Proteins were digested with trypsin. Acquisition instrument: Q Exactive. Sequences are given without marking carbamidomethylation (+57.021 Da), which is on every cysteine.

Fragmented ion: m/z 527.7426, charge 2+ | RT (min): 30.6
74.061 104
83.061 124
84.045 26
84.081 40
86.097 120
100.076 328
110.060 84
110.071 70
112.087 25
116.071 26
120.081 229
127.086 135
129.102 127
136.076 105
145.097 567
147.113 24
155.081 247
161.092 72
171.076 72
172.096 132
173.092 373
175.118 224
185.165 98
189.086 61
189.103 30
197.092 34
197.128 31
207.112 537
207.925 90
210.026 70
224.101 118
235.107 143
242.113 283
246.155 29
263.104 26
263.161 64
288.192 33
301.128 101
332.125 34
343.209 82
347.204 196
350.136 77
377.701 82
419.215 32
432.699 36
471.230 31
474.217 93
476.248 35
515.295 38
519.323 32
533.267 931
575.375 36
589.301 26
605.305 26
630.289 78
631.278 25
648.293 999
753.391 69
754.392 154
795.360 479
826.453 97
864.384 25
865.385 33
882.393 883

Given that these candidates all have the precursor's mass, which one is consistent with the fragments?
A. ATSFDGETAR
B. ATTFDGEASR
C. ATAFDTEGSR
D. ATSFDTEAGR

Best fit: A

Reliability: 0.99
Explained peaks:
- imm(T), 74.061
- imm(E-H2O), 84.045
- imm(R-NH3), 112.087
- imm(F), 120.081
- a(2), 145.097
- b(2)-H2O, 155.081
- internal TS-CO, 161.092
- internal TS-H2O, 171.076
- b(2), 173.092
- y(1), 175.118
- internal TS, 189.086
- internal SF-CO, 207.112
- internal SF, 235.107
- b(3)-H2O, 242.113
- y(2), 246.155
- internal FD, 263.104
- internal SFD-H2O, 332.125
- y(3), 347.204
- internal SFD, 350.136
- y(8)-H2O++, 432.699
- y(4), 476.248
- y(5), 533.267
- y(6), 648.293
- y(7), 795.360
- y(8)-H2O, 864.384
- y(8), 882.393